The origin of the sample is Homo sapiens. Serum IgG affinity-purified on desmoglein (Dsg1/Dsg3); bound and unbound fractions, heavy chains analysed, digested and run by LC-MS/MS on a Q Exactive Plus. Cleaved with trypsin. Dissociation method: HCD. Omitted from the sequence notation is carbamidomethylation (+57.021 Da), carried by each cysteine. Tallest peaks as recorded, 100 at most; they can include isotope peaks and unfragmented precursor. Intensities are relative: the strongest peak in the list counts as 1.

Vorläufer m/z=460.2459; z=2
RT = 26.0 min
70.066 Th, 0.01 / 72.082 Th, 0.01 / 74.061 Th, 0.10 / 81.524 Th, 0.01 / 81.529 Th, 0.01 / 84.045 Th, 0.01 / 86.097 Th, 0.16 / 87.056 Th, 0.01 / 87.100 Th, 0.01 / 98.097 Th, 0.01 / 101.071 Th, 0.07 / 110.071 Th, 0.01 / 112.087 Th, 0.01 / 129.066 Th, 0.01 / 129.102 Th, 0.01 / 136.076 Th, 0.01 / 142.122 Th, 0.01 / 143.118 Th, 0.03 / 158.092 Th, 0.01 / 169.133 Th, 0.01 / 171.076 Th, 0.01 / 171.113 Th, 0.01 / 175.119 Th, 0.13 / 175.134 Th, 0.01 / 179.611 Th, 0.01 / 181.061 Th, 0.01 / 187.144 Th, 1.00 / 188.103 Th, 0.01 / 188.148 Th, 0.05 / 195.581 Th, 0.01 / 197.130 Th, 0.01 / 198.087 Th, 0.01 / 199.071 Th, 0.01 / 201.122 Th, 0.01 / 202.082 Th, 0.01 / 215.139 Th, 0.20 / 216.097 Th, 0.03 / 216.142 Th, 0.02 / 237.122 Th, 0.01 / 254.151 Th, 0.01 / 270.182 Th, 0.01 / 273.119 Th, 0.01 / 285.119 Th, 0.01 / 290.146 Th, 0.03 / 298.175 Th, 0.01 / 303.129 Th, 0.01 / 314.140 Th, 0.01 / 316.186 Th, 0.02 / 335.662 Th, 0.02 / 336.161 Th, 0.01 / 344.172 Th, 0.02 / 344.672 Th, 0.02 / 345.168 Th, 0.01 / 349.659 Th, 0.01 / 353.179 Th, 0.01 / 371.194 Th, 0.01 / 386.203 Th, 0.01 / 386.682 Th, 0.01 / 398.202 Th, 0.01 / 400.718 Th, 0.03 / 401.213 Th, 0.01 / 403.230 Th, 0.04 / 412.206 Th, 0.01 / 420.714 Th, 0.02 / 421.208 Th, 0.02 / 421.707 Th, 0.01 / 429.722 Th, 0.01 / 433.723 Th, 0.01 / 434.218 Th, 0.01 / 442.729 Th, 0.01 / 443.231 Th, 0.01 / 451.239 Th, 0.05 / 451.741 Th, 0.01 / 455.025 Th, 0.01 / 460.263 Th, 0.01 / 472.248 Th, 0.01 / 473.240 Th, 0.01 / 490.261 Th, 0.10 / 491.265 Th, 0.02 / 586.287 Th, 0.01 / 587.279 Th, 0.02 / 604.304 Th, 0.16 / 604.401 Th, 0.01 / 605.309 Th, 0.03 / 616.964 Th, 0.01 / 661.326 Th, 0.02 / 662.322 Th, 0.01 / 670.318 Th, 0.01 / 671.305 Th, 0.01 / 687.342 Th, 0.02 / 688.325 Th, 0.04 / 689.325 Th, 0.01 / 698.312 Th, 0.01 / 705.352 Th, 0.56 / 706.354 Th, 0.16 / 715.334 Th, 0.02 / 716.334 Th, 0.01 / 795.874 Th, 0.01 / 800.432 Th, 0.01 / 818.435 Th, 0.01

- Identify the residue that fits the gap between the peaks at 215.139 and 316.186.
  The peaks are 101.047 apart, matching threonine (T) with residue mass 101.048.

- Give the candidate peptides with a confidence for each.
  1. TLTNSLDR (99%)

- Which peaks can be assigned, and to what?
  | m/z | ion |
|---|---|
| 187.144 | a2 |
| 705.352 | y6 |
| 215.139 | b2 |
| 706.354 | y6 13C |
| 604.304 | y5 |
| 86.097 | imm L/I |
| 175.119 | y1 |
| 74.061 | a1 |
| 490.261 | y4 |
| 188.148 | a2 13C |
| 451.239 | precursor-H2O^2+ |
| 688.325 | y6-NH3 |
| 403.230 | y3 |
| 290.146 | y2 |
| 400.718 | y7-H2O^2+ |
| 216.097 | int(TN) |
| 605.309 | y5 13C |
| 687.342 | y6-H2O |
| 587.279 | y5-NH3 |
| 316.186 | b3 |
| 344.172 | y6-H2O^2+ |
| 491.265 | y4 13C |
| 216.142 | b2 13C |
| 344.672 | y6-H2O^2+ 13C |
| 818.435 | y7 |
| 451.741 | precursor-H2O^2+ 13C |
| 303.129 | int(TNS) |
| 273.119 | y2-NH3 |
| 285.119 | int(TNS-H2O) |
| 386.203 | y3-NH3 |
| 158.092 | y1-NH3 |
| 198.087 | int(TN-H2O) |
| 689.325 | y6-NH3 13C |
| 473.240 | y4-NH3 |
| 353.179 | y6^2+ |
| 472.248 | y4-H2O |
| 202.082 | int(NS) |
| 800.432 | y7-H2O |
| 298.175 | b3-H2O |
| 112.087 | imm R-NH3 |
| 188.103 | int(TN-CO) |
| 87.056 | imm N |
| 87.100 | imm L/I 13C |
| 237.122 | y4-NH3^2+ |
| 197.130 | b2-H2O |
| 201.122 | int(SL) |